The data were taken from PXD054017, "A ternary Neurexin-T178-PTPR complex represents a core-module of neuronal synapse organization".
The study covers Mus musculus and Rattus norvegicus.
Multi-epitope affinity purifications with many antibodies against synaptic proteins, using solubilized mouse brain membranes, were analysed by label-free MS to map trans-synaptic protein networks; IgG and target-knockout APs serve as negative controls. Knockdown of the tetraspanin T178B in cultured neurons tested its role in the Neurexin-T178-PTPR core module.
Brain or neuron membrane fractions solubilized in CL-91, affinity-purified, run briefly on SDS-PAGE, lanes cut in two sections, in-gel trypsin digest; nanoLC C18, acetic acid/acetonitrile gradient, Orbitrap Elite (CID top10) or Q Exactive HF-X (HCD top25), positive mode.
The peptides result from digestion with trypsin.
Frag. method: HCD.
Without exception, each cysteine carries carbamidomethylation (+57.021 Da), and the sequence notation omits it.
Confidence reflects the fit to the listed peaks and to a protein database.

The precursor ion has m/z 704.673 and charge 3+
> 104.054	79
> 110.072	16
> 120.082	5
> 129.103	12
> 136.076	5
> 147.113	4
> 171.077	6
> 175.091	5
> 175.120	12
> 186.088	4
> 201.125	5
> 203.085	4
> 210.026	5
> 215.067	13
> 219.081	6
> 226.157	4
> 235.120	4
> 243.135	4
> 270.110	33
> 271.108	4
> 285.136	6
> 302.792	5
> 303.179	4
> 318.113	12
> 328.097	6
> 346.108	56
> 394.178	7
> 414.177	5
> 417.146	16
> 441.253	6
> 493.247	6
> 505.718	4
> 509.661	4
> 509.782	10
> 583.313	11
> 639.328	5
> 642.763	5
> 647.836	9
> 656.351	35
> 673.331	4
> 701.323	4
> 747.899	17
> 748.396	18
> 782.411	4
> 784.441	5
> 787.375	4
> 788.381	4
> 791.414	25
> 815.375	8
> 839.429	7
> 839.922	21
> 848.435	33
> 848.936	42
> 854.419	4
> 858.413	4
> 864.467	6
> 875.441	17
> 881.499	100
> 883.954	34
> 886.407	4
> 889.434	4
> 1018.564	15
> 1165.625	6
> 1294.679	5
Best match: [+42.0106]-GDMANSSIEFHPKPQQQR - 99%
Mods: acetylation on the N-terminus
Chemical formula: C89H138N28O30S
Cleavages seen: 13 of 17
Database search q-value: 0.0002
Explained peaks:
- Imm-M, 104.054
- Imm-H, 110.072
- Imm-F, 120.082
- MA-CO internal, 175.091
- y1, 175.120
- AN internal, 186.088
- SI internal, 201.125
- MA internal, 203.085
- b2, 215.067
- PK internal, 226.157
- HP internal, 235.120
- IE internal, 243.135
- FH internal, 285.136
- y2, 303.179
- a3, 318.113
- b3-H2O, 328.097
- b3, 346.108
- EFH internal, 414.177
- b4, 417.146
- y7 2+, 441.253
- y8 2+, 509.782
- y9 2+, 583.313
- y5-NH3, 639.328
- y10 2+, 647.836
- y5, 656.351
- y12 2+, 747.899
- y12 2+ M+1, 748.396
- y13-H2O 2+, 782.411
- y6, 784.441
- y13 2+, 791.414
- y14-H2O 2+, 839.429
- y14-NH3 2+, 839.922
- y14 2+, 848.435
- y14 2+ M+1, 848.936
- y7-NH3, 864.467
- y15-NH3 2+, 875.441
- y7, 881.499
- y15 2+, 883.954
- y8, 1018.564
- y9, 1165.625
- y10, 1294.679